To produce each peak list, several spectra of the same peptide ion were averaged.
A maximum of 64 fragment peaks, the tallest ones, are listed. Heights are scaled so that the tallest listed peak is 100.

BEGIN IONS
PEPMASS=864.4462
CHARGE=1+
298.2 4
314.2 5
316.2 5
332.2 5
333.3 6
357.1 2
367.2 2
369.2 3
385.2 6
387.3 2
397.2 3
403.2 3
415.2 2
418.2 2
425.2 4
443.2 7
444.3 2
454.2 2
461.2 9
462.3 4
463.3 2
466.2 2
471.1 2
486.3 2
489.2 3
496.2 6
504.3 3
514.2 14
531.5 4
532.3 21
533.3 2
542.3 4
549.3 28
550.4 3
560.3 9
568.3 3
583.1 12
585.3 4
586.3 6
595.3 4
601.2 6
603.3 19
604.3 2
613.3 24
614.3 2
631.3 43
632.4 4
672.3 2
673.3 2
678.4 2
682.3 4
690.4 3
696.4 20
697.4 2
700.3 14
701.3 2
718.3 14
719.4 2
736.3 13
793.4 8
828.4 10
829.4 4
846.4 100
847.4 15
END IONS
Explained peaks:
514.2: b5-H2O
532.3: b5
533.3: b5 iso1
549.3: y5
550.4: y5 iso1
603.3: a6
613.3: b6-H2O
614.3: b6-H2O iso1
631.3: b6
632.4: b6 iso1
696.4: y6
697.4: y6 iso1
700.3: b7-H2O
718.3: b7
719.4: b7 iso1
846.4: p-H2O
Ranking:
* APFSEVSK (99%)
PTMs: none; Molecular formula: C39H61N9O13; Calculated monoisotopic mass: 863.4389 Da; Backbone bonds with an ion: 5 of 7; Source protein: Albumin (ALB, P19121); Location: 254-261; Species: Gallus gallus; Stretches of unproven order: A1-P2, S4-E5

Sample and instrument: The sample was sourced from Gallus gallus. Frag. method: CID. Fragment masses are of low resolution, good to about 0.5 m/z.